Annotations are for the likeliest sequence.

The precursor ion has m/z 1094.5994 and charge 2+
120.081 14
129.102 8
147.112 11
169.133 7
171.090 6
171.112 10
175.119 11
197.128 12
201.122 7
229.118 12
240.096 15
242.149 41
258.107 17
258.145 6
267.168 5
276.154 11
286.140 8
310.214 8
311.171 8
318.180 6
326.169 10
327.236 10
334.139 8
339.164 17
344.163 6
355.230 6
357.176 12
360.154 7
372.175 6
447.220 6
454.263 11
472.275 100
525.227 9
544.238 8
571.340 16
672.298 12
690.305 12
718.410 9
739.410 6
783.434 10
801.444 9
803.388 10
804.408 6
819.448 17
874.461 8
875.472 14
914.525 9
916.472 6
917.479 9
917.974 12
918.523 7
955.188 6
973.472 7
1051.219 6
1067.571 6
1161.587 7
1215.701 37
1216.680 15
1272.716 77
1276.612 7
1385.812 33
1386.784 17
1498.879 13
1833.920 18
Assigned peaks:
y1 +K	147.112
y2 +E	276.154
y4 +PV	472.275
y5 +V	571.340
y6 +F	718.410
y7 +T	819.448
y8 +V	918.523
y11 +PSL	1215.701
y12 +G	1272.716
y13 +L	1385.812
y14 +L	1498.879
b2 +EQ	258.107
b3 +V	357.176
b6 +EGF	690.305
b7 +L	803.388
b8 +L	916.472
y1-H2O	129.102
y2-H2O	258.145
y4-H2O	454.263
y7-H2O	801.444
b2-H2O	240.096
b3-H2O	339.164
b5-H2O	525.227
b6-H2O	672.298
int VP-CO	169.133
int LG	171.112
int VP	197.128
int SL	201.122
int VE	229.118
int VEG	286.140
int GFL	318.180
int PVE	326.169
int EGF	334.139
int EGFL	447.220
imm F	120.081
Assignment: EQVEGFLLGPSLVTFVPVEK - very strong
Mods: none
Formula: C103H162N22O30
Calculated monoisotopic mass: 2187.1827 Da
Precursor error: +0.7 ppm
Explained intensity: 67%
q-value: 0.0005
Observed mass: 2187.184 Da
Order taken from the database: E1-Q2, E4-F6, P10-L12, P17-V18

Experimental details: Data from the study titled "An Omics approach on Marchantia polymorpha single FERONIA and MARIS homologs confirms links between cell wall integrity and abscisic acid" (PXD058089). The sample was taken from Marchantia polymorpha. The study compares Marchantia polymorpha knock-down mutants of the FERONIA homolog (Mpfer-1) and the MARIS homolog (Mpmri-1) with wild-type Tak-1 and Tak-2 by transcriptomics and proteomics. It asks how these cell wall integrity components regulate defense and abscisic acid responses. Conditions of this sample: run type: fraction series; material: thallus with rhizoids; pooled conditions: Tak-1, Tak-2, Mpfer-1, Mpmri-1; extract: strong cation exchange fractionation; fraction: SCX fraction 5. Proteins were proteolysed with trypsin. Setup: Q Exactive Plus, HCD.